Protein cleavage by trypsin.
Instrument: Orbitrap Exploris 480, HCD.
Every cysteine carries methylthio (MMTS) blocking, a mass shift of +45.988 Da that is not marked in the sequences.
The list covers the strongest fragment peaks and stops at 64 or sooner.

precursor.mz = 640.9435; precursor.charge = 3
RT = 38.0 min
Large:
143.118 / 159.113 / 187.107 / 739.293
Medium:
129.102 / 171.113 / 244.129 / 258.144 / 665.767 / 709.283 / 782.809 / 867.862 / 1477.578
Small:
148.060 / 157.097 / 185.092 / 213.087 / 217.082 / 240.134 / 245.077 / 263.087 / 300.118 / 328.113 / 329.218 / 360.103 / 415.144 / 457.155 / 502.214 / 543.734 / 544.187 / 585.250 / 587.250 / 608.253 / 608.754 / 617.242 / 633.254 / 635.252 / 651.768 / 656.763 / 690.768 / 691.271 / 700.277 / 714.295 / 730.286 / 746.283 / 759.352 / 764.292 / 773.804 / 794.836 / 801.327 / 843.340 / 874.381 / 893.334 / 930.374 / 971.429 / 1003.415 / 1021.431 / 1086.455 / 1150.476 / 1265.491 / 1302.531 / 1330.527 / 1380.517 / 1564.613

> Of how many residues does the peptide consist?
17 residues long.

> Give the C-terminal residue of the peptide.
That is glutamate (E).

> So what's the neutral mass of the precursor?
First m/z − 1.00728, then × 3: 1919.809 Da.

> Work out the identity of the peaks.
148.06 y1+ +E, 263.09 y2+ +D, 635.25 y5+ +KDE, 764.29 y6+ +E, 893.33 y7+ +E, 1021.43 y8+ +K, 1150.48 y9+ +E, 1265.49 y10+ +D, 633.25 y10++, 1380.52 y11+ +D, 690.77 y11++, 1477.58 y12+ +P, 739.29 y12++, 1564.61 y13+ +S, 782.81 y13++, 867.86 y15++ +GI, 187.11 b2+ +SV, 244.13 b3+ +G, 245.08 y2-H2O+, 617.24 y5-H2O+, 746.28 y6-H2O+, 1003.42 y8-H2O+, 502.21 y8-H2O++, 730.29 y12-H2O++, 773.80 y13-H2O++, 159.11 a2+, 129.10 int(VG-CO), 143.12 int(GI-CO), 157.10 int(VG), 171.11 int(GI), 185.09 int(SP), 213.09 int(PD), 240.13 int(EK-H2O), 258.14 int(EK), 300.12 int(SPD), 328.11 int(PDD), 360.10 int(DDE), 415.14 int(SPDD), 457.16 int(PDDE), 585.25 int(PDDEK), 714.30 int(PDDEKE), 691.27 y11++ iso1

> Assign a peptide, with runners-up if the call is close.
#1 SVGISPDDEKEEKDEDE	firm

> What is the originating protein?
Armadillo-like repeats domain-containing protein (AXG93_2090s1120, A0A176WBC9), residues 353 to 369 (not unique: other genes encoding it, 1).

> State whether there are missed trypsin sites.
2 missed, following K10 and K13.